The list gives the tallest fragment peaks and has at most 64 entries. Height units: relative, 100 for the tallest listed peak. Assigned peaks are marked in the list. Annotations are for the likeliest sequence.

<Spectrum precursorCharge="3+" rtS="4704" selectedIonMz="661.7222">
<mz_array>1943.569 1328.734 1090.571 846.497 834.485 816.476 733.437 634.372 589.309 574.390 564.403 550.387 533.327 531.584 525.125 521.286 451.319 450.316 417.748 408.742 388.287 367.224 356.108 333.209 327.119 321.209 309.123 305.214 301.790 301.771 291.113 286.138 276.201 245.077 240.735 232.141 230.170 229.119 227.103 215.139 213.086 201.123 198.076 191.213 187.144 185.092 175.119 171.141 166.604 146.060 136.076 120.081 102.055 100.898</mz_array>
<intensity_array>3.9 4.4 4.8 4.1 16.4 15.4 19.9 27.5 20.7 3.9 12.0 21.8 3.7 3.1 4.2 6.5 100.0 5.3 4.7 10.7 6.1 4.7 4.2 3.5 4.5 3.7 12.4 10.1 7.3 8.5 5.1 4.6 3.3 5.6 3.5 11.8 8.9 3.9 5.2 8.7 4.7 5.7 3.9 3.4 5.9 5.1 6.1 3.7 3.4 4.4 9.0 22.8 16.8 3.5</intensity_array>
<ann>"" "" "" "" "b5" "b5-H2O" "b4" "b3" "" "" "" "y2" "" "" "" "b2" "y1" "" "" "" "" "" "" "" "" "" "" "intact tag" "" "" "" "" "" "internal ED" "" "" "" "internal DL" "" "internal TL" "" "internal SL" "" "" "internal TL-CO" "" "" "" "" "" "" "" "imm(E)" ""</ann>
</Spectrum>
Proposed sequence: (tmtpro)-ESLVTLEEDLVK(tmtpro)
Probability correct: 99%
PTMs: a TMTpro tag on the N-terminus and a TMTpro tag on K12; Molecular formula: C76[13C]14H153N15[15N]4O29; Explained intensity: 51%; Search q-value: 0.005; Observed mass: 1982.145 Da; Stretches of unproven order: E1-S2, L6-L10

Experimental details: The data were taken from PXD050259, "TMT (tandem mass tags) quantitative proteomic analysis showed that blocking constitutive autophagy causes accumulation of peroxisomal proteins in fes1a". Source species: Arabidopsis thaliana. Sample conditions: material: seedlings; medium: MS solid medium. Proteolysis was carried out with trypsin. MS/MS on Q Exactive HF, fragmentation by HCD.